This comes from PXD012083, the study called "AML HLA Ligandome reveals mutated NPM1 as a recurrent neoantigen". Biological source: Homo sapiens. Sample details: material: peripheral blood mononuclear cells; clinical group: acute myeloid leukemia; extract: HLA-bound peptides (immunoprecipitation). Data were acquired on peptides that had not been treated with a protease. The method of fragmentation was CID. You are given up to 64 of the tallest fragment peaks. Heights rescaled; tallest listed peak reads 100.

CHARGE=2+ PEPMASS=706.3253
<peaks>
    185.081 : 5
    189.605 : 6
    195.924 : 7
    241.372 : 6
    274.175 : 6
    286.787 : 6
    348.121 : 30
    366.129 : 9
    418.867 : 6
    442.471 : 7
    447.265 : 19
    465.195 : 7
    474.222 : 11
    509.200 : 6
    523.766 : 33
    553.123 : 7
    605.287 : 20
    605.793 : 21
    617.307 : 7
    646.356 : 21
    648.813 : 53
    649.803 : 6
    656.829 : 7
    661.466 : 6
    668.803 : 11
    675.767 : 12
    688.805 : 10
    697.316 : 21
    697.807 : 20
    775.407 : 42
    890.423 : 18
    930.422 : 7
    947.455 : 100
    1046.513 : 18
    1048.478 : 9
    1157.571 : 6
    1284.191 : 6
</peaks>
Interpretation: DSYVGDEAQSKRG
Reliability: 0.99
Chemical formula: C57H90N18O24
Calculated mass: 1410.6375 Da
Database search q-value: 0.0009
Observed mass: 1410.636 Da
Order not fixed by the main ion series: A8-Q9, S10-R12
Fragment ions:
y4: 447.265
y6: 646.356
y7: 775.407
y8: 890.423
y9: 947.455
y9 2+: 474.222
y10: 1046.513
y10 2+: 523.766
y11 2+: 605.287
y12 2+: 648.813
b3: 366.129
b4: 465.195
b12 2+: 668.803
y9-NH3: 930.422
b3-H2O: 348.121
parent-H2O 2+: 697.316
parent-NH3 2+: 697.807
y11 2+ 13C: 605.793